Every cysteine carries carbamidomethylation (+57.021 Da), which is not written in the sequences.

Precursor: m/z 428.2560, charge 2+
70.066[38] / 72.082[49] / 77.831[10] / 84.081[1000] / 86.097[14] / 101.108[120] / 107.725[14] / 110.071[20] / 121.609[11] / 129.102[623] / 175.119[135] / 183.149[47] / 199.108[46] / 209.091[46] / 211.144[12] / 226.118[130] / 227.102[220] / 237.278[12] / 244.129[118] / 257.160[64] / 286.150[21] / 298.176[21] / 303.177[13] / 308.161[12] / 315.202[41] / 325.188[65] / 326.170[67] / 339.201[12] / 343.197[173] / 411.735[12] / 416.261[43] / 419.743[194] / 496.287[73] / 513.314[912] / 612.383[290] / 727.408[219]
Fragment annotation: immonium P at 70.07, immonium V at 72.08, immonium K-NH3 at 84.08, immonium L/I at 86.10, a1+ at 101.11, y1+ at 175.12, internal PL-CO at 183.15, internal PL at 211.14, b2-H2O+ at 226.12, b2-NH3+ at 227.10, b2+ at 244.13, y4++ at 257.16, y2-NH3+ at 286.15, y2+ at 303.18, a3+ at 315.20, b3-H2O+ at 325.19, b3-NH3+ at 326.17, internal PLQ at 339.20, b3+ at 343.20, y3+ at 416.26, parent-NH3++ at 419.74, y4-NH3+ at 496.29, y4+ at 513.31, y5+ at 612.38, y6+ at 727.41
Possible peptides:
1) KDVPLQR - 0.99
Mods: none; Calculated monoisotopic mass: 854.4974 Da; Precursor neutral mass: 854.497 Da

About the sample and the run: Biological source: Nasonia vitripennis. Proteolytic enzyme: trypsin. Note that the instrument was Q Exactive HF.